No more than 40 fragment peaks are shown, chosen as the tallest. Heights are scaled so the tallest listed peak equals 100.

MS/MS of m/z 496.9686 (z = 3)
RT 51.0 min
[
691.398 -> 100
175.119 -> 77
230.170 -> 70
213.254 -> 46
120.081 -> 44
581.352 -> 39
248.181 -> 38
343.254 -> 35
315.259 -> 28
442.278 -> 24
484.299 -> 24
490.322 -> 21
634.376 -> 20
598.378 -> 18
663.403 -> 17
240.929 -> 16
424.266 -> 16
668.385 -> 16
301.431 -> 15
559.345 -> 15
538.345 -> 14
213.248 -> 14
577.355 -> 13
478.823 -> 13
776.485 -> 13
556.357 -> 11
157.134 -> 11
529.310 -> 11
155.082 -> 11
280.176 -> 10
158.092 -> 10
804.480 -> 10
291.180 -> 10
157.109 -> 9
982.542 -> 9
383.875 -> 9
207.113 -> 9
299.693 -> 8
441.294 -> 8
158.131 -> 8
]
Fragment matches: 175.12 (y1); 598.38 (y5); 299.69 (y5 2+); 343.25 (b1); 490.32 (b2); 577.36 (b3); 634.38 (b4); 691.40 (b5); 804.48 (b6); 157.11 (y1-H2O); 158.09 (y1-NH3); 484.30 (y4-NH3); 581.35 (y5-NH3); 291.18 (y5-NH3 2+); 668.39 (y6-NH3); 982.54 (y10-NH3); 559.35 (b3-H2O); 315.26 (a1); 663.40 (a5); 776.49 (a6); 155.08 (int(PG)); 424.27 (int(PGLR)); 120.08 (imm(F)); 230.17 (tag ion)
Candidate peptides:
1. [+229.1629]-IFSGGLSPGLRR - 99%
Modifications: a TMT 6/10/11-plex tag on the N-terminus
Chemical formula: C64[13C]4H114N19[15N]O17
Monoisotopic mass: 1487.8775 Da
Intensity explained: 71%
Bonds covered: 8 of 11
From protein: TBC1 domain family member 17 (Tbc1d17, Q8BYH7)
Location: 306-317
Neutral mass: 1487.884 Da

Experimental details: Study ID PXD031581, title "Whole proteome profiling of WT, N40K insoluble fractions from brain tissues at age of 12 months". Sampled organism(s): Mus musculus. Conditions of this sample: run type: fraction series; material: hippocampus; time: 12 months of age; extract: RIPA-insoluble fraction (8 M urea, 2% SDS); tmt mix: wild type and N40K transgenic; fraction: 34. enzyme=trypsin. These are HCD spectra acquired on Q Exactive HF.